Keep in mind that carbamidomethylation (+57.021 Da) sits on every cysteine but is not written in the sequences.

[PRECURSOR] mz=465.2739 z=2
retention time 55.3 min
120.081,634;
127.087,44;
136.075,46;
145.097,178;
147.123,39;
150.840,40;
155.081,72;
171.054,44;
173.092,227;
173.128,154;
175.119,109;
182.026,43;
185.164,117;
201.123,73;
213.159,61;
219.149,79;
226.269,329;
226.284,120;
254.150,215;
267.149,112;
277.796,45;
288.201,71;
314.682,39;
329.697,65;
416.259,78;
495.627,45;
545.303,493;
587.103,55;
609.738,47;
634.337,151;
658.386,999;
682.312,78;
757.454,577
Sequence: TAVLEQLR (prob. 70%) / ATVLEQLR (prob. 20%)
Identified fragments under the best match:
y1+	175.119
y2+	288.201
y3+	416.259
y4+	545.303
y5+	658.386
y5++	329.697
y6+	757.454
b2+	173.092
b2-H2O+	155.081
b3-H2O+	254.150
a2+	145.097
int VL-CO	185.164
int VL	213.159

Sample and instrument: Organisms in this study: Synechocystis sp. PCC 6803 and Chlamydomonas reinhardtii. Recorded for this sample: extract: co-immunoprecipitation eluate, in-gel trypsin digest. The peptides come from proteins digested with trypsin. Fragmentation | HCD.